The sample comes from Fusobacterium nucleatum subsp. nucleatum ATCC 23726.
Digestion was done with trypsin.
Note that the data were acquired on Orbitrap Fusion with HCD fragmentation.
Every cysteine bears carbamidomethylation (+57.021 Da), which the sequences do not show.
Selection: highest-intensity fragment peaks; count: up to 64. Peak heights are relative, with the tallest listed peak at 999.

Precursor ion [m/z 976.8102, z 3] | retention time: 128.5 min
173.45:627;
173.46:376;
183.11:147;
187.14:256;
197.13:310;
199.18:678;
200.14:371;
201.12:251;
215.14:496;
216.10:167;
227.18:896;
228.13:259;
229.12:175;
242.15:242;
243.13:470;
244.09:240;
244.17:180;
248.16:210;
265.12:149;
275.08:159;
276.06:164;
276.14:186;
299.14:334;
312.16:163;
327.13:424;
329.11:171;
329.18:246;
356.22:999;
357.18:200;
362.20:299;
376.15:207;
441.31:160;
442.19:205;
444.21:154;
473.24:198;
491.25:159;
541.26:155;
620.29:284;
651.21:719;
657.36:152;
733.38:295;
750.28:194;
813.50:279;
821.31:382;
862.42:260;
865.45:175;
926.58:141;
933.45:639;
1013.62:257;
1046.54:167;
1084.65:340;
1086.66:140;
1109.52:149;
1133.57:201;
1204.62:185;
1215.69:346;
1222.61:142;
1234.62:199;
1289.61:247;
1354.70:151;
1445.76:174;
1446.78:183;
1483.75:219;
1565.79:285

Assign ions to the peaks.
mz,ion
248.16,y2 +TK
362.20,y3 +N
491.25,y4 +E
620.29,y5 +E
733.38,y6 +L
862.42,y7 +E
933.45,y8 +A
1046.54,y9 +L
1133.57,y10 +S
1234.62,y11 +T
227.18,b2 +IL
356.22,b3 +E
1289.61,b11
473.24,y4-H2O
199.18,a2
376.15,internal PYD
651.21,internal PYDCD
750.28,internal PYDCDV

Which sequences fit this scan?
1. ILEIPYDCDVALEYTSLAELEENTK (prob. 99%)

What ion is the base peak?
What appears at m/z 356.22 is b3, namely the first 3 residues (ILE), charge 1+.

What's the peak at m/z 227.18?
m/z 227.18 is labelled b2, which refers to the first 2 residues (IL), charge 1+.

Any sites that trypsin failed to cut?
Missed cleavages: none.

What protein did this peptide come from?
Disulfide isomerase (HMPREF0397_0026, D5R9Z1), residues 715 to 739.